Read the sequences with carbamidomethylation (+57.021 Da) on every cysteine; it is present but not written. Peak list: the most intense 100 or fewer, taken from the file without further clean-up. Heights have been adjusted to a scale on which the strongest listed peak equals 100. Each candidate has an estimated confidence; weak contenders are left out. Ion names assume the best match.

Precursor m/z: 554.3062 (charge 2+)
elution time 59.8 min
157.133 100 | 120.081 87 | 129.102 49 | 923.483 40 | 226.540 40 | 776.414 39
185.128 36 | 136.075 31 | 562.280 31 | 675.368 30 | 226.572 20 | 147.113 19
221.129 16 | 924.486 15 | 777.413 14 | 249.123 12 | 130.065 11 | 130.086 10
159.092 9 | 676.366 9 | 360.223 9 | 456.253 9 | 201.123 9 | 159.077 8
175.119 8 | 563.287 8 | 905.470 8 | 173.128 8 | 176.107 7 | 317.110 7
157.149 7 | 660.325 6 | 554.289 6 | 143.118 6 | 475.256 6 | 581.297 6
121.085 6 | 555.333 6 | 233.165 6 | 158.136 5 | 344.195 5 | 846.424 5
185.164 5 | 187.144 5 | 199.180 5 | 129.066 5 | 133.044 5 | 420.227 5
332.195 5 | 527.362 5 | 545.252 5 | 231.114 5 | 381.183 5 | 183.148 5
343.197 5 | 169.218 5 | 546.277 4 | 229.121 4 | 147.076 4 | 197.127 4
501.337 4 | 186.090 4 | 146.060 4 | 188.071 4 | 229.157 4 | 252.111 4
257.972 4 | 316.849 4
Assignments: 147.11 (y1 +K), 360.22 (y3 +NV), 475.26 (y4 +D), 562.28 (y5 +S), 675.37 (y6 +I), 776.41 (y7 +T), 923.48 (y8 +F), 185.13 (b2 +AI), 332.20 (b3 +F), 129.10 (y1-H2O), 130.09 (y1-NH3), 229.16 (y2-NH3), 343.20 (y3-NH3), 545.25 (y5-NH3), 905.47 (y8-H2O), 157.13 (a2), 173.13 (int IS-CO), 201.12 (int IS), 221.13 (int FT-CO), 231.11 (int FT-H2O), 249.12 (int FT), 317.11 (int SDN), 120.08 (imm F), 121.09 (imm F M+1), 158.14 (a2 M+1), 563.29 (y5 M+1), 676.37 (y6 M+1), 777.41 (y7 M+1), 924.49 (y8 M+1)
Candidate: AIFTISDNVK [0.99]
Chemical formula: C50H82N12O16
Monoisotopic mass: 1106.5972 Da
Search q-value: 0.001
Precursor neutral mass: 1106.598 Da
Order not fixed by the main ion series: A1-I2, N8-V9

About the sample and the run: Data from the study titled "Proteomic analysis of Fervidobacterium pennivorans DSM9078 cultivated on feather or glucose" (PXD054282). The sample is from Fervidobacterium pennivorans DSM 9078. Recorded for this sample: strain: DSM 9078; genome: CP003260. Proteins were proteolysed with trypsin. Instrument = Orbitrap Exploris 480.